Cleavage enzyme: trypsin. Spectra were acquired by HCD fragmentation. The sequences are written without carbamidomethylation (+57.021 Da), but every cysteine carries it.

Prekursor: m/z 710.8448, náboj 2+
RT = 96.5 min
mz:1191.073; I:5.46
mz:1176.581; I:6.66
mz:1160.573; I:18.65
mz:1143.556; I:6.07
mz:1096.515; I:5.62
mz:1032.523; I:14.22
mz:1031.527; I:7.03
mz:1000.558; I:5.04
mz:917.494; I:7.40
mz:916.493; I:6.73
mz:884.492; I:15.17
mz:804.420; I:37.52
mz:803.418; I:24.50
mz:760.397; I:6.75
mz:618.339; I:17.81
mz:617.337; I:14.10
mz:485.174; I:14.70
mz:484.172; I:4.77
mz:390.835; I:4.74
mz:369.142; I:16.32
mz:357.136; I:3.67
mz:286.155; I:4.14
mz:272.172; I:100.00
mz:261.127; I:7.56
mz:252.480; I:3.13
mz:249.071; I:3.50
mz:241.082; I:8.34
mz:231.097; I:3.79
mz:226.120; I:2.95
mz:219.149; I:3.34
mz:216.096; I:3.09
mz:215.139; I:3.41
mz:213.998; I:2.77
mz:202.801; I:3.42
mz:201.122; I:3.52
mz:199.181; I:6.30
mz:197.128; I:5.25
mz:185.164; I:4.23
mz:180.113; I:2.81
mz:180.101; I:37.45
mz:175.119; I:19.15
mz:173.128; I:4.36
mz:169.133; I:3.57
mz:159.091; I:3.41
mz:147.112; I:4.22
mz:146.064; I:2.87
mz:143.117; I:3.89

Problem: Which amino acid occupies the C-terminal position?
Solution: Arginine (R)

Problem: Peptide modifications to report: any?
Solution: Yes, it bears oxidation on M2 and oxidation on M8.

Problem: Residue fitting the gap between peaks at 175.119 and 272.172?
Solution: They sit 97.053 apart, and that matches proline (P) (residue mass 97.053).

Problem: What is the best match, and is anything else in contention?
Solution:
  LM[+15.9949]EDGVLM[+15.9949]IDPR (confidence 99%)

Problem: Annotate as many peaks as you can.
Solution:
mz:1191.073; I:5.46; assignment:none
mz:1176.581; I:6.66; assignment:none
mz:1160.573; I:18.65; assignment:none
mz:1143.556; I:6.07; assignment:none
mz:1096.515; I:5.62; assignment:none
mz:1032.523; I:14.22; assignment:none
mz:1031.527; I:7.03; assignment:y9
mz:1000.558; I:5.04; assignment:none
mz:917.494; I:7.40; assignment:y8 M+1
mz:916.493; I:6.73; assignment:y8
mz:884.492; I:15.17; assignment:none
mz:804.420; I:37.52; assignment:none
mz:803.418; I:24.50; assignment:none
mz:760.397; I:6.75; assignment:y6
mz:618.339; I:17.81; assignment:none
mz:617.337; I:14.10; assignment:none
mz:485.174; I:14.70; assignment:none
mz:484.172; I:4.77; assignment:none
mz:390.835; I:4.74; assignment:none
mz:369.142; I:16.32; assignment:none
mz:357.136; I:3.67; assignment:none
mz:286.155; I:4.14; assignment:none
mz:272.172; I:100.00; assignment:y2
mz:261.127; I:7.56; assignment:b2
mz:252.480; I:3.13; assignment:none
mz:249.071; I:3.50; assignment:none
mz:241.082; I:8.34; assignment:none
mz:231.097; I:3.79; assignment:none
mz:226.120; I:2.95; assignment:none
mz:219.149; I:3.34; assignment:none
mz:216.096; I:3.09; assignment:none
mz:215.139; I:3.41; assignment:none
mz:213.998; I:2.77; assignment:none
mz:202.801; I:3.42; assignment:none
mz:201.122; I:3.52; assignment:none
mz:199.181; I:6.30; assignment:none
mz:197.128; I:5.25; assignment:b2-CH4SO
mz:185.164; I:4.23; assignment:none
mz:180.113; I:2.81; assignment:none
mz:180.101; I:37.45; assignment:none
mz:175.119; I:19.15; assignment:y1
mz:173.128; I:4.36; assignment:none
mz:169.133; I:3.57; assignment:none
mz:159.091; I:3.41; assignment:none
mz:147.112; I:4.22; assignment:none
mz:146.064; I:2.87; assignment:none
mz:143.117; I:3.89; assignment:none

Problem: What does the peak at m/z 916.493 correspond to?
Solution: For m/z 916.493, the assignment is y8: the last 8 residues (GVLMIDPR), charge 1+.

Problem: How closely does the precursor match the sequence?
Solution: Taking 710.8442 as the calculated m/z, the error equals +0.9 ppm.

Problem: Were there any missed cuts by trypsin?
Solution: The peptide contains none.